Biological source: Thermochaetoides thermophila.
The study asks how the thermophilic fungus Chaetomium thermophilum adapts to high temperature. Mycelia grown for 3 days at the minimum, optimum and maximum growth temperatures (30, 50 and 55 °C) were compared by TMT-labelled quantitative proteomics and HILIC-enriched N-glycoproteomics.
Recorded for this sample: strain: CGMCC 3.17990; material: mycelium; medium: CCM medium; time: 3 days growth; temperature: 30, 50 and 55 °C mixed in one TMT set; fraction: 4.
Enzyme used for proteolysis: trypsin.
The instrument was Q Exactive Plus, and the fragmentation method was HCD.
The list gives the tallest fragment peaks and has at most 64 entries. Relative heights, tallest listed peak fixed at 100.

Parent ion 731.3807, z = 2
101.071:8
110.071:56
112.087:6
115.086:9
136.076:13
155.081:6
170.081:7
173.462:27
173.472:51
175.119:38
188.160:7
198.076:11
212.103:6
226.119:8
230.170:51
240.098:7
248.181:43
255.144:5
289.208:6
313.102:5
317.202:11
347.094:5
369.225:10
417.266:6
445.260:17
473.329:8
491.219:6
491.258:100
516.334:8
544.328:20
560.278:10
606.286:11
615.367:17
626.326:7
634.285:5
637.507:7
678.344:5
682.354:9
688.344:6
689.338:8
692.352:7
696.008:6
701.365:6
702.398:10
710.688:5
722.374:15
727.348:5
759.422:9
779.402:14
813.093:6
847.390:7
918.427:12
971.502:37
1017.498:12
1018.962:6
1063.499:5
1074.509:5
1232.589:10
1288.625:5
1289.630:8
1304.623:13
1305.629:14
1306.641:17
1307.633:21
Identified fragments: 175.119 y(1) +R, 491.258 y(5), 606.286 y(6) +N[Deamidated], 847.390 y(9) +SGP, 918.427 y(10) +A, 1017.498 y(11) +V, 317.202 b(1) +[TMT6plex]-S, 445.260 b(2) +Q, 544.328 b(3) +V, 615.367 b(4) +A, 702.398 b(5) +S, 759.422 b(6) +G, 971.502 b(8) +PN[Deamidated], 289.208 a(1), 417.266 a(2), 516.334 a(3), 722.374 parent-H2O++, 101.071 immonium Q, 112.087 immonium R-NH3, 230.170 cleaved tag
Sequences that fit:
1) [TMT6plex]-SQVASGPN[Deamidated]GTGTR [99%]
Elemental formula: C56[13C]4H101N18[15N]O23 | Calculated monoisotopic mass: 1460.7422 Da | Precursor error: +3.2 ppm | Neutral mass: 1460.747 Da | Stretches of unproven order: G9-T12